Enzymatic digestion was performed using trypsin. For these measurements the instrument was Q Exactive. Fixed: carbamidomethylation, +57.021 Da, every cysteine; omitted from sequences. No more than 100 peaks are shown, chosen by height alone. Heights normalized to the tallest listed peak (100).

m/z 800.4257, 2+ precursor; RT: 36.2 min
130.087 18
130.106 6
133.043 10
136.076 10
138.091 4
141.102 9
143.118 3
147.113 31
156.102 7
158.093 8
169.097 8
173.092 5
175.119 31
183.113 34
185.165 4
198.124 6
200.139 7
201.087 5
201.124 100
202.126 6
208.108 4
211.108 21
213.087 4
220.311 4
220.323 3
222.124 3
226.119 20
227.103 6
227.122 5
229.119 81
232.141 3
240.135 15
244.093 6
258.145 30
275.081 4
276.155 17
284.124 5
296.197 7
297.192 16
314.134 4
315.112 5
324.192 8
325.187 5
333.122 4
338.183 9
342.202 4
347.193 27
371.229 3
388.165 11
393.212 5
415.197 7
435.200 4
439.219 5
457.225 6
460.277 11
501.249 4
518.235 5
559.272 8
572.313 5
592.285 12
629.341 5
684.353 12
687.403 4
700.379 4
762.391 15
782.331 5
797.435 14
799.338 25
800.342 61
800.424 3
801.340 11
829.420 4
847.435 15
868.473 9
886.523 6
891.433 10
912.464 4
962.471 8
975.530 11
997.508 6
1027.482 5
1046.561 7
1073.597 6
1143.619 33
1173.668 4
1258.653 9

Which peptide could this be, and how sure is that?
EVIDPAKCNLLAEK - 99%

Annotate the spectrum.
a2 201.124
b2 229.119
y10 1143.619
y1 147.113
y2-H2O 258.145
y3 347.193
b2-H2O 211.108
y1-NH3 130.087
y2 276.155
int(PAK) 297.192
y7 847.435
int(PAKCNL) 684.353
y8 975.530
y4 460.277
int(CNL) 388.165
imm(C(cam)) 133.043
int(PA-CO) 141.102
y11 1258.653
b3-H2O 324.192
int(PA) 169.097
y9 1046.561
int(AK) 200.139
a2 isotope 202.126
b4 457.225
int(DPA) 284.124
y10²⁺ 572.313
int(AE-CO) 173.092
b4-H2O 439.219
int(AE) 201.087
b9 1027.482
b3 342.202
y6 687.403
int(DP) 213.087
int(CN) 275.081
int(CNLL) 501.249
y7-H2O 829.420
precursor²⁺ 800.424

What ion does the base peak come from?
m/z 201.124: a2, the first 2 residues (EV), charge 1+, minus CO.

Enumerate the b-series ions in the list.
b2, b3, b4 and b9.

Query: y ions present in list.
y1, y2, y3, y4, y6, y7, y8, y9, y10 and y11.

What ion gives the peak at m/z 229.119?
m/z 229.119 corresponds to b2, i.e. the first 2 residues (EV), charge 1+.